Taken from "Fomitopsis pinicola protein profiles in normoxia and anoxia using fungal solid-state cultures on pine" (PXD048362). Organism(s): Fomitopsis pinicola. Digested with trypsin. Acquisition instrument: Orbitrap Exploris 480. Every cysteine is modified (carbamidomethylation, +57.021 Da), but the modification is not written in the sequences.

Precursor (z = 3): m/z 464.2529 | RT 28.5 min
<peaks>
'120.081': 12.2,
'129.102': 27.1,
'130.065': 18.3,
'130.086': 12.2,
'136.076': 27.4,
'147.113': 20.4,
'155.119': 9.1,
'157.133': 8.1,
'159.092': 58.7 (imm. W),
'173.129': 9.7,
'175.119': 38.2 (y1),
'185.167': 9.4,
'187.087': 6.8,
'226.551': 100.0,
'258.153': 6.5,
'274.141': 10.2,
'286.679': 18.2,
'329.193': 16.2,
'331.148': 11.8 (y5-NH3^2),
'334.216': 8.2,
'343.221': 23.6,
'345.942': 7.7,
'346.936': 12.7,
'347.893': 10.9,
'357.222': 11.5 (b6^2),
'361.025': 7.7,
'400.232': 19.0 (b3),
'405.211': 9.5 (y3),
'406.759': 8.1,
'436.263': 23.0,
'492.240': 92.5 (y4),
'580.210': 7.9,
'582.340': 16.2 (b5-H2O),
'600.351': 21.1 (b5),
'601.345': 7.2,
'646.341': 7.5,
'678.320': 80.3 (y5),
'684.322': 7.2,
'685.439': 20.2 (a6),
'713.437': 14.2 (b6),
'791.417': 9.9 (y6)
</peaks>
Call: RKDLSLWSTER, 99%
Modified residues: none; Chemical formula: C60H99N19O19; Precursor mass error: +0.3 ppm; Share of listed intensity explained: 48%; Cleavages seen: 6 of 10; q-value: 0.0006; Observed mass: 1389.737 Da